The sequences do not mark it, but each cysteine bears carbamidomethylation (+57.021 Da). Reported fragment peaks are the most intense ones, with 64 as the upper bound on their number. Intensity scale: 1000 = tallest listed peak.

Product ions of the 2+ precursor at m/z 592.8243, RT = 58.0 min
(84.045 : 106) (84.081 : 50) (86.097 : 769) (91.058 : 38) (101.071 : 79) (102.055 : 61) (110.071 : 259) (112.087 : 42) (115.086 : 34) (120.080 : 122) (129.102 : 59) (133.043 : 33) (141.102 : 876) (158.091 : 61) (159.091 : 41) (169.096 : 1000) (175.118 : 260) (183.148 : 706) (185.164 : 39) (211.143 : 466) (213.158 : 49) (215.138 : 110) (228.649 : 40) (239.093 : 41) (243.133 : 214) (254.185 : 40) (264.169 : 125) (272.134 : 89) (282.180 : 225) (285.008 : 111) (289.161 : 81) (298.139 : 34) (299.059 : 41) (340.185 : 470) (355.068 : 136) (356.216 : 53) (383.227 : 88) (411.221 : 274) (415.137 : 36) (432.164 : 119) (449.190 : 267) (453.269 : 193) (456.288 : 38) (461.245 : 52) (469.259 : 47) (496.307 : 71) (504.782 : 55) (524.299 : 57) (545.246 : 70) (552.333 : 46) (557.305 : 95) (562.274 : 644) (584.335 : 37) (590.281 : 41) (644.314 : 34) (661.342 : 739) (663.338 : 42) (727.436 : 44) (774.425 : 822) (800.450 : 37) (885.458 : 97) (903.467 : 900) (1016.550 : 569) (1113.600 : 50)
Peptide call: APLELVLCNR
Posterior probability: 99%
Formula: C51H89N15O15S
Precursor mass error: -3.6 ppm
Explained intensity: 87%
Bonds covered: 9 of 9
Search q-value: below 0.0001
Protein's organism: Nitrospira moscoviensis
Peaks accounted for: 84.045 is imm E-H2O; 86.097 is imm L/I; 102.055 is imm E; 112.087 is imm R-NH3; 133.043 is imm C(cam); 141.102 is a2; 158.091 is y1-NH3; 169.096 is b2; 175.118 is y1; 183.148 is internal PL-CO; 185.164 is internal LV-CO; 211.143 is internal PL; 213.158 is internal LV; 215.138 is internal LE-CO; 243.133 is internal LE; 254.185 is a3; 264.169 is b3-H2O; 272.134 is y2-NH3; 282.180 is b3; 289.161 is y2; 340.185 is internal PLE; 356.216 is internal LEL; 383.227 is a4; 411.221 is b4; 432.164 is y3-NH3; 449.190 is y3; 453.269 is internal PLEL; 545.246 is y4-NH3; 552.333 is internal PLELV; 557.305 is y9²⁺; 562.274 is y4; 644.314 is y5-NH3; 661.342 is y5; 774.425 is y6; 885.458 is y7-H2O; 903.467 is y7; 1016.550 is y8; 1113.600 is y9

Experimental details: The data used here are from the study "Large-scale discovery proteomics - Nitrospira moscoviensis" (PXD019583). Sample from Nitrospira moscoviensis. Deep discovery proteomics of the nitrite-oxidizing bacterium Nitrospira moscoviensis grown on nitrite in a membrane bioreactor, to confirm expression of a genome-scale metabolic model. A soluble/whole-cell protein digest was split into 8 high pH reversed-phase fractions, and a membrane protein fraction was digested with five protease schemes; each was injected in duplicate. The enzyme used for digestion was trypsin. The experiment used Q Exactive as its mass spectrometer.